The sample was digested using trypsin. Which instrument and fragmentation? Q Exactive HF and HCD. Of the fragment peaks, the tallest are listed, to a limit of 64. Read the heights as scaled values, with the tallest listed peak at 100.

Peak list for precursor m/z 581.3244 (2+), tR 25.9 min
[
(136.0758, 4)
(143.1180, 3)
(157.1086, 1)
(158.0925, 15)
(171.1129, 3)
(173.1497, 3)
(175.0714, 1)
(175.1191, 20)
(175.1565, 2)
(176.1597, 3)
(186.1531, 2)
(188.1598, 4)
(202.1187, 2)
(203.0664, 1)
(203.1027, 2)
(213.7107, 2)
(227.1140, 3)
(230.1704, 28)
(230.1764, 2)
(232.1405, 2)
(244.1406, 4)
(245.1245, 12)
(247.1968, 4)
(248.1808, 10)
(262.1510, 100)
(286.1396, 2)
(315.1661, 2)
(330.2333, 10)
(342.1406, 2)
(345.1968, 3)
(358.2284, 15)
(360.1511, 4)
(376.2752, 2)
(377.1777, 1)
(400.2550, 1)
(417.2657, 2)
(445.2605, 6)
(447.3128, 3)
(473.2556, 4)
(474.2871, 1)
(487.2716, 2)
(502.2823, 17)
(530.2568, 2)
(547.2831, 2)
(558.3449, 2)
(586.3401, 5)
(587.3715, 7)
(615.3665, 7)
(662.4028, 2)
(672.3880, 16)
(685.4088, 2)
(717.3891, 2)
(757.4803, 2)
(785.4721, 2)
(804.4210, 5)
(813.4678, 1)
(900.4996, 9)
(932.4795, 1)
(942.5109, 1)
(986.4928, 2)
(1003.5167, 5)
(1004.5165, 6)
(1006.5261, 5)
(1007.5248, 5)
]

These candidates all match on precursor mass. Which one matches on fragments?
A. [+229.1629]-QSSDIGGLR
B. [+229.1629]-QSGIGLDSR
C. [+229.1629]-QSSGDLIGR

Chosen: B ([+229.1629]-QSGIGLDSR). Series b and y, matched ions: 5 for A, 13 for B and 6 for C.

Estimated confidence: 0.99
Fragment annotation: {"y2": 262.1510, "cleaved tag": 230.1704, "y1": 175.1191, "b3": 502.2823, "b5": 672.3880, "y1-NH3": 158.0925, "b1": 358.2284, "y2-NH3": 245.1245, "a1": 330.2333, "b7": 900.4996, "b4": 615.3665, "a4": 587.3715, "b2": 445.2605, "y8": 804.4210, "y2-H2O": 244.1406, "y3-NH3": 360.1511, "GI-CO internal": 143.1180, "GI internal": 171.1129, "b6": 785.4721, "y7": 717.3891, "a6": 757.4803, "GLD internal": 286.1396, "SGIG internal": 315.1661, "a2": 417.2657, "y5": 547.2831, "y5-NH3": 530.2568, "DS internal": 203.0664, "DS-CO internal": 175.0714, "y3": 377.1777, "a3": 474.2871, "y1-H2O": 157.1086}